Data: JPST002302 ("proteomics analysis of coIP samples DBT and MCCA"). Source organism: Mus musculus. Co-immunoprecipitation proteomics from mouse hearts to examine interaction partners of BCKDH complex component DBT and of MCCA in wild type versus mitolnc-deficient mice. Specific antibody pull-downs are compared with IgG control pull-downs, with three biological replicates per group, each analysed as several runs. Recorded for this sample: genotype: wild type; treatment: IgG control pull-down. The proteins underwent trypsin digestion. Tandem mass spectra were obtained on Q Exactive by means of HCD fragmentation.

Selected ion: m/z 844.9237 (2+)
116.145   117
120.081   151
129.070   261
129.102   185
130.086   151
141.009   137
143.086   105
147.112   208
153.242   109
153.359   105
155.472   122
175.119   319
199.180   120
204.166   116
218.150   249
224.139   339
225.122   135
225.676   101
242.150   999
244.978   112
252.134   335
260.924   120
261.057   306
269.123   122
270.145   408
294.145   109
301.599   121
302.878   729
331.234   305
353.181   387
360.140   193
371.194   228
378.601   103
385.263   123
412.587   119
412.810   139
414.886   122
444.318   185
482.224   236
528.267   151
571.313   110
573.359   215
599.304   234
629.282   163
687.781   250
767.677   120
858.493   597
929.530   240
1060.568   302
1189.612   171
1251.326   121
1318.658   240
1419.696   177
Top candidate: (ac)-NLTEEMAGLDEIIAK
How sure: strong
Mods: acetylation on the N-terminus | Molecular formula: C72H121N17O27S | Bond coverage: 11 of 14 | Protein match: Myosin-6 (Myh6, Q02566)
Peak labels: 129.102 = y1-H2O | 130.086 = y1-NH3 | 147.112 = y1 | 218.150 = y2 | 242.150 = a2 | 252.134 = b2-H2O | 270.145 = b2 | 331.234 = y3 | 353.181 = b3-H2O | 360.140 = internal TEE | 371.194 = b3 | 444.318 = y4 | 482.224 = b4-H2O | 573.359 = y5 | 629.282 = b5 | 858.493 = y8 | 929.530 = y9 | 1060.568 = y10 | 1189.612 = y11 | 1318.658 = y12 | 1419.696 = y13